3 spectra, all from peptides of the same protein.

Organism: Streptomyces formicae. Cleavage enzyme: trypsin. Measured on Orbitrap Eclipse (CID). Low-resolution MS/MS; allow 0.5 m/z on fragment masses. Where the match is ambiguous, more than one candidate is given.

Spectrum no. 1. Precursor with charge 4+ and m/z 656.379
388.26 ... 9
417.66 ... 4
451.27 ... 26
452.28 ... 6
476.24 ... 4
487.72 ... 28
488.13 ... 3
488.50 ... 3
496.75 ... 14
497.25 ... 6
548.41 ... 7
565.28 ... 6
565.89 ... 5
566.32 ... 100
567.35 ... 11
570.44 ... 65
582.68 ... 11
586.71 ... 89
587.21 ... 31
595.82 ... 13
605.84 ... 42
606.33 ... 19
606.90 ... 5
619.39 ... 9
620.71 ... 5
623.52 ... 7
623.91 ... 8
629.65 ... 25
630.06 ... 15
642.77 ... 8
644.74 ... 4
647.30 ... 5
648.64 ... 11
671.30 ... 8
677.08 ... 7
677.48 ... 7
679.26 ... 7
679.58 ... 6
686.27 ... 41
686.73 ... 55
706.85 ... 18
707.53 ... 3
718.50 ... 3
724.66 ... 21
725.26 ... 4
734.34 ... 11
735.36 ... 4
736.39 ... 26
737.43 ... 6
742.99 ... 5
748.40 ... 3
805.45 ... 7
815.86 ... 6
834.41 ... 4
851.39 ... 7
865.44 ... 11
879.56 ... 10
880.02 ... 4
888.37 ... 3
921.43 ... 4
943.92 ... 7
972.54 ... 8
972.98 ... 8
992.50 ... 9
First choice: [+304.2071]-PGVLYSAFADK[+304.2071]EGLDK[+304.2071] (confidence 99%)
Fragment assignments:
388.26 ... 9 <n/a>
417.66 ... 4 <n/a>
451.27 ... 26 <y1>
452.28 ... 6 <y1 isotope>
476.24 ... 4 <n/a>
487.72 ... 28 <n/a>
488.13 ... 3 <n/a>
488.50 ... 3 <n/a>
496.75 ... 14 <b7++>
497.25 ... 6 <n/a>
548.41 ... 7 <n/a>
565.28 ... 6 <n/a>
565.89 ... 5 <n/a>
566.32 ... 100 <y2>
567.35 ... 11 <y2 isotope>
570.44 ... 65 <b8++>
582.68 ... 11 <n/a>
586.71 ... 89 <n/a>
587.21 ... 31 <n/a>
595.82 ... 13 <n/a>
605.84 ... 42 <b9++>
606.33 ... 19 <n/a>
606.90 ... 5 <n/a>
619.39 ... 9 <n/a>
620.71 ... 5 <n/a>
623.52 ... 7 <n/a>
623.91 ... 8 <n/a>
629.65 ... 25 <n/a>
630.06 ... 15 <n/a>
642.77 ... 8 <n/a>
644.74 ... 4 <n/a>
647.30 ... 5 <n/a>
648.64 ... 11 <n/a>
671.30 ... 8 <b4>
677.08 ... 7 <n/a>
677.48 ... 7 <n/a>
679.26 ... 7 <n/a>
679.58 ... 6 <n/a>
686.27 ... 41 <n/a>
686.73 ... 55 <n/a>
706.85 ... 18 <y7++>
707.53 ... 3 <n/a>
718.50 ... 3 <n/a>
724.66 ... 21 <n/a>
725.26 ... 4 <n/a>
734.34 ... 11 <n/a>
735.36 ... 4 <n/a>
736.39 ... 26 <y4>
737.43 ... 6 <y4 isotope>
742.99 ... 5 <n/a>
748.40 ... 3 <n/a>
805.45 ... 7 <n/a>
815.86 ... 6 <n/a>
834.41 ... 4 <b5>
851.39 ... 7 <y10++>
865.44 ... 11 <y5>
879.56 ... 10 <b11++>
880.02 ... 4 <n/a>
888.37 ... 3 <n/a>
921.43 ... 4 <b6>
943.92 ... 7 <n/a>
972.54 ... 8 <b13++>
972.98 ... 8 <n/a>
992.50 ... 9 <b7>

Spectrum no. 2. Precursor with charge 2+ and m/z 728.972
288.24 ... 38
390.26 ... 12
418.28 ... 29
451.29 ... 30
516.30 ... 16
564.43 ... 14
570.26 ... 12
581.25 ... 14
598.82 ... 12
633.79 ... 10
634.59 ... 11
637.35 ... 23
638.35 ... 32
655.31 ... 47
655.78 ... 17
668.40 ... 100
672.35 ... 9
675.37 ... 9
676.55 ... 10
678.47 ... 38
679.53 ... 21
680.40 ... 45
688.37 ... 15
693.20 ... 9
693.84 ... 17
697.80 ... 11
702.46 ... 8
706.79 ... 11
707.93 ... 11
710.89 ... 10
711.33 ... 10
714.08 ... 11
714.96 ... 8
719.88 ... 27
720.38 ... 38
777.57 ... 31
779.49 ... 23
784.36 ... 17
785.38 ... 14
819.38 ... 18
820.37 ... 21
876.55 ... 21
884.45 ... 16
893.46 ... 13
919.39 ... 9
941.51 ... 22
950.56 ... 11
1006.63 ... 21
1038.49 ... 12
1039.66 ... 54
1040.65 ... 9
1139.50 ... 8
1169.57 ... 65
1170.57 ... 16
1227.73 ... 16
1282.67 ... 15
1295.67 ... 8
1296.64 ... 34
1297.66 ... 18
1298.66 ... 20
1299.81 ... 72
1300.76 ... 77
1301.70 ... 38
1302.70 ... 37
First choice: [+304.2071]-LYVVNLK[+304.2071] (confidence 99%)
Fragment assignments:
288.24 ... 38 <n/a>
390.26 ... 12 <a1>
418.28 ... 29 <b1>
451.29 ... 30 <y1>
516.30 ... 16 <n/a>
564.43 ... 14 <y2>
570.26 ... 12 <n/a>
581.25 ... 14 <b2>
598.82 ... 12 <n/a>
633.79 ... 10 <n/a>
634.59 ... 11 <n/a>
637.35 ... 23 <n/a>
638.35 ... 32 <n/a>
655.31 ... 47 <n/a>
655.78 ... 17 <n/a>
668.40 ... 100 <n/a>
672.35 ... 9 <n/a>
675.37 ... 9 <n/a>
676.55 ... 10 <n/a>
678.47 ... 38 <y3>
679.53 ... 21 <y3 isotope>
680.40 ... 45 <b3>
688.37 ... 15 <n/a>
693.20 ... 9 <n/a>
693.84 ... 17 <n/a>
697.80 ... 11 <n/a>
702.46 ... 8 <n/a>
706.79 ... 11 <n/a>
707.93 ... 11 <n/a>
710.89 ... 10 <n/a>
711.33 ... 10 <n/a>
714.08 ... 11 <n/a>
714.96 ... 8 <n/a>
719.88 ... 27 <n/a>
720.38 ... 38 <precursor-H2O++>
777.57 ... 31 <y4>
779.49 ... 23 <b4>
784.36 ... 17 <n/a>
785.38 ... 14 <n/a>
819.38 ... 18 <n/a>
820.37 ... 21 <n/a>
876.55 ... 21 <y5>
884.45 ... 16 <n/a>
893.46 ... 13 <b5>
919.39 ... 9 <n/a>
941.51 ... 22 <n/a>
950.56 ... 11 <n/a>
1006.63 ... 21 <b6>
1038.49 ... 12 <n/a>
1039.66 ... 54 <y6>
1040.65 ... 9 <y6 isotope>
1139.50 ... 8 <n/a>
1169.57 ... 65 <n/a>
1170.57 ... 16 <n/a>
1227.73 ... 16 <n/a>
1282.67 ... 15 <n/a>
1295.67 ... 8 <n/a>
1296.64 ... 34 <n/a>
1297.66 ... 18 <n/a>
1298.66 ... 20 <n/a>
1299.81 ... 72 <n/a>
1300.76 ... 77 <n/a>
1301.70 ... 38 <n/a>
1302.70 ... 37 <n/a>

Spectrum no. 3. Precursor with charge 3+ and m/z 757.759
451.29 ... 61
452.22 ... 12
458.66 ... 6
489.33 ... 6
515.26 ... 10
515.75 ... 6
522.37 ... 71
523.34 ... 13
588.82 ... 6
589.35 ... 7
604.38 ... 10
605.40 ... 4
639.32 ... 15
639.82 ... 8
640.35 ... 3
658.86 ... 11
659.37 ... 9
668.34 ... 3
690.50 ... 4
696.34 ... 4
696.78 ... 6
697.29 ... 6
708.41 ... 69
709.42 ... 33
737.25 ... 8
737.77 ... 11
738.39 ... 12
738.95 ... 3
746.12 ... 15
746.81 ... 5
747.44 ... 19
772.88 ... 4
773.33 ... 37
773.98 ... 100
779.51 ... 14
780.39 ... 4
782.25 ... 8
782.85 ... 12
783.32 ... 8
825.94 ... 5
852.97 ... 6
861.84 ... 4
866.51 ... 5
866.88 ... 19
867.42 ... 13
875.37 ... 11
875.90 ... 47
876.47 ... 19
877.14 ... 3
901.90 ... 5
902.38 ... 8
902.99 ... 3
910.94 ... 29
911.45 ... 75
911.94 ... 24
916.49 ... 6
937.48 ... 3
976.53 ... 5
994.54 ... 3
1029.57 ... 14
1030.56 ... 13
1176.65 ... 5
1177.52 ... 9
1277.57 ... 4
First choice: [+304.2071]-AIDPSGAIFTGGTAWAK[+304.2071] (confidence 99%)
Fragment assignments:
451.29 ... 61 <y1>
452.22 ... 12 <y1 isotope>
458.66 ... 6 <n/a>
489.33 ... 6 <b2>
515.26 ... 10 <b8++>
515.75 ... 6 <n/a>
522.37 ... 71 <y2>
523.34 ... 13 <y2 isotope>
588.82 ... 6 <b9++>
589.35 ... 7 <n/a>
604.38 ... 10 <b3>
605.40 ... 4 <b3 isotope>
639.32 ... 15 <b10++>
639.82 ... 8 <n/a>
640.35 ... 3 <n/a>
658.86 ... 11 <b11-H2O++>
659.37 ... 9 <n/a>
668.34 ... 3 <n/a>
690.50 ... 4 <y3-H2O>
696.34 ... 4 <b12++>
696.78 ... 6 <n/a>
697.29 ... 6 <n/a>
708.41 ... 69 <y3>
709.42 ... 33 <y3 isotope>
737.25 ... 8 <n/a>
737.77 ... 11 <n/a>
738.39 ... 12 <n/a>
738.95 ... 3 <n/a>
746.12 ... 15 <n/a>
746.81 ... 5 <b13++>
747.44 ... 19 <n/a>
772.88 ... 4 <n/a>
773.33 ... 37 <b14-H2O++>
773.98 ... 100 <n/a>
779.51 ... 14 <y4>
780.39 ... 4 <y4 isotope>
782.25 ... 8 <n/a>
782.85 ... 12 <b14++>
783.32 ... 8 <n/a>
825.94 ... 5 <n/a>
852.97 ... 6 <n/a>
861.84 ... 4 <n/a>
866.51 ... 5 <b15-H2O++>
866.88 ... 19 <n/a>
867.42 ... 13 <n/a>
875.37 ... 11 <n/a>
875.90 ... 47 <b15++>
876.47 ... 19 <n/a>
877.14 ... 3 <n/a>
901.90 ... 5 <n/a>
902.38 ... 8 <n/a>
902.99 ... 3 <n/a>
910.94 ... 29 <n/a>
911.45 ... 75 <b16++>
911.94 ... 24 <n/a>
916.49 ... 6 <b7>
937.48 ... 3 <y6>
976.53 ... 5 <y7-H2O>
994.54 ... 3 <y7>
1029.57 ... 14 <b8>
1030.56 ... 13 <n/a>
1176.65 ... 5 <b9>
1177.52 ... 9 <n/a>
1277.57 ... 4 <b10>

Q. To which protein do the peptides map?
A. SD-repeat containing protein B domain-containing protein (KY5_0206c, A0A291Q152).

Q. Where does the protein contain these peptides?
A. PGVLYSAFADKEGLDK (120-135), LYVVNLK (307-313), AIDPSGAIFTGGTAWAK (548-564).

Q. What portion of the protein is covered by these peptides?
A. Covered residues: 40/953 (4%).